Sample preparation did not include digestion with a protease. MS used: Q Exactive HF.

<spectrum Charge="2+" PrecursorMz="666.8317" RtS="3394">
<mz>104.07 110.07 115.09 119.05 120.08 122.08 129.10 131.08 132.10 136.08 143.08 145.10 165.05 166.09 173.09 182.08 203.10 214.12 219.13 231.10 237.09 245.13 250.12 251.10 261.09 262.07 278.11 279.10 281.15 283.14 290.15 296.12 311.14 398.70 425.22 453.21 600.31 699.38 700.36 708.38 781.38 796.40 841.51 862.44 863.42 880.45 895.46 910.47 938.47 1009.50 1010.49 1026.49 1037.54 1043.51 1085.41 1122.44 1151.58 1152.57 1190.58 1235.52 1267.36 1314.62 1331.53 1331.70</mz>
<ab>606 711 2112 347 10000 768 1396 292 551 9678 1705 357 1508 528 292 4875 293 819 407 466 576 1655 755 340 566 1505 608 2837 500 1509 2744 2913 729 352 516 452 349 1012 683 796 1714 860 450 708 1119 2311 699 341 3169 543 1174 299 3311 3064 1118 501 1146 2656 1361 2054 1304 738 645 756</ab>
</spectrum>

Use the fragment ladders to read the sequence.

The precursor at m/z 666.8317 with charge 2+ has a neutral mass of 1331.649 Da.

Beginning at water plus a proton (19.018), read the y ions from the C-terminus:
y1 182.08: +163.06 = Y
y2 296.12: +114.04 = N
y(n) 781.38: +485.26 = a gap (residues unknown)
y(n) 880.45: +99.07 = V
y(n) 1043.51: +163.06 = Y
y(n) 1190.58: +147.07 = F
From the final y ion to the full peptide (MH+): 142.08 = perhaps A + A

The b series goes from the N-terminus, and its starting value is a proton (1.007):
b2 143.08: +142.07 = perhaps A + A
b3 290.15: +147.07 = F
b4 453.21: +163.06 = Y
b6 708.38: +255.17 = a gap that may be R + V (this step gives no order)
b8 938.47: +230.09 = a gap that may be E + T, or M + V (this step gives no order)
b9 1037.54: +99.07 = V
b10 1151.58: +114.04 = N
From the last b ion to the whole peptide (MH+, less water): 163.07 = Y

From b 708.38, y 781.38 and the neutral mass: 156.10 = R

Sequence with mass gaps: (142.07 Da)FYVR(230.09 Da)VNY.

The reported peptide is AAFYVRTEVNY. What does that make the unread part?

AA weighs 142.074, for the gap of 142.07.
TE weighs 230.090, for the gap of 230.09.
Whole peptide: calculated 1331.651 Da, measured 1331.649.

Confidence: very high
Peak identities: 115.09 [a2] | 120.08 [immonium F] | 136.08 [immonium Y] | 143.08 [b2] | 182.08 [y1] | 203.10 [int TE-28] | 214.12 [int VN] | 231.10 [int TE] | 278.11 [y2-18] | 279.10 [y2-17] | 283.14 [int FY-28] | 290.15 [b3] | 296.12 [y2] | 311.14 [int FY] | 425.22 [a4] | 453.21 [b4] | 708.38 [b6] | 781.38 [y6] | 862.44 [y7-18] | 863.42 [y7-17] | 880.45 [y7] | 910.47 [a8] | 938.47 [b8] | 1026.49 [y8-17] | 1037.54 [b9] | 1043.51 [y8] | 1151.58 [b10] | 1190.58 [y9]